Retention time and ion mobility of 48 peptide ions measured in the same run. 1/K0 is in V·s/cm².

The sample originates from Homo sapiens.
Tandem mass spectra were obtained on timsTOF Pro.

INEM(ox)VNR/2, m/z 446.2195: 14.8 min, 1/K0 0.778
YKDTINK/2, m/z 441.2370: 1.2 min, 1/K0 0.784
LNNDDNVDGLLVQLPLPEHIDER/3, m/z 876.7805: 88.2 min, 1/K0 0.958
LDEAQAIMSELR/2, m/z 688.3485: 71.1 min, 1/K0 0.976
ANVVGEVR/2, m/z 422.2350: 23.0 min, 1/K0 0.775
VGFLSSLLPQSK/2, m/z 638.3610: 78.7 min, 1/K0 0.958
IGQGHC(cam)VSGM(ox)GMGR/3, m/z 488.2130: 19.2 min, 1/K0 0.772
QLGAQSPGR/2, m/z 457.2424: 15.8 min, 1/K0 0.795
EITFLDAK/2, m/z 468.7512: 51.7 min, 1/K0 0.811
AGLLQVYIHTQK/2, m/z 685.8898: 50.6 min, 1/K0 1.027
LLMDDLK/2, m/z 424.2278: 49.8 min, 1/K0 0.768
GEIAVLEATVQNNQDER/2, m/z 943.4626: 59.0 min, 1/K0 1.114
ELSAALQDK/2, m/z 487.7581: 30.1 min, 1/K0 0.842
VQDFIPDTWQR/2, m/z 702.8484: 62.8 min, 1/K0 0.967
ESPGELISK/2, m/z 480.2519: 33.4 min, 1/K0 0.825
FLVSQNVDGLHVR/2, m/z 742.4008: 51.9 min, 1/K0 1.069
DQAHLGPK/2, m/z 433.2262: 6.8 min, 1/K0 0.783
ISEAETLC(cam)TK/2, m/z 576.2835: 28.9 min, 1/K0 0.894
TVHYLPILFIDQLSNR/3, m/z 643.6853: 91.1 min, 1/K0 0.860
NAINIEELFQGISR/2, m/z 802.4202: 92.7 min, 1/K0 1.022
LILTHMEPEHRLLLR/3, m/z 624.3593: 74.9 min, 1/K0 0.877
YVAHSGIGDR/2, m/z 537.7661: 16.0 min, 1/K0 0.865
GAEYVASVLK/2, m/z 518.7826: 46.2 min, 1/K0 0.866
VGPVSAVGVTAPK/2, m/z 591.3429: 43.0 min, 1/K0 0.936
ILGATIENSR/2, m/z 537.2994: 36.0 min, 1/K0 0.876
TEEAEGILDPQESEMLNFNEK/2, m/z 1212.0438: 76.6 min, 1/K0 1.264
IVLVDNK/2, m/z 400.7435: 30.9 min, 1/K0 0.767
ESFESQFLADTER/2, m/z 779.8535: 62.9 min, 1/K0 1.020
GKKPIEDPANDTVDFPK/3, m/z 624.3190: 39.0 min, 1/K0 0.852
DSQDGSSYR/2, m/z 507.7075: 4.5 min, 1/K0 0.819
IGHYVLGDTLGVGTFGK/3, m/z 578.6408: 65.1 min, 1/K0 0.843
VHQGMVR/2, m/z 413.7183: 11.2 min, 1/K0 0.776
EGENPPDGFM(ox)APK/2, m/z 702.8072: 37.1 min, 1/K0 0.962
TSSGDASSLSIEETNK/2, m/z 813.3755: 34.0 min, 1/K0 1.023
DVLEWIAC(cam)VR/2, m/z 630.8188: 87.5 min, 1/K0 0.910
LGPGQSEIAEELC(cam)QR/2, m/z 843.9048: 54.0 min, 1/K0 1.079
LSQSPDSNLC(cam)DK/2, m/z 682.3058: 26.7 min, 1/K0 0.940
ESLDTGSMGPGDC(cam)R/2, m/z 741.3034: 34.4 min, 1/K0 0.979
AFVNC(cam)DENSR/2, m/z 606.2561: 23.2 min, 1/K0 0.889
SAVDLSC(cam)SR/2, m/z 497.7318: 24.8 min, 1/K0 0.825
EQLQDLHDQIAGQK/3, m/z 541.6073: 38.6 min, 1/K0 0.811
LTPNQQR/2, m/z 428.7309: 3.0 min, 1/K0 0.763
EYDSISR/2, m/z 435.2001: 20.9 min, 1/K0 0.809
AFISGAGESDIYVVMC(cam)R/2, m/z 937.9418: 74.2 min, 1/K0 1.127
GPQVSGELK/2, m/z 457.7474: 23.4 min, 1/K0 0.807
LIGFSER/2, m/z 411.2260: 40.0 min, 1/K0 0.795
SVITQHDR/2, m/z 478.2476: 4.8 min, 1/K0 0.820
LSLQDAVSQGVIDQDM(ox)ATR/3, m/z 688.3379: 66.2 min, 1/K0 0.929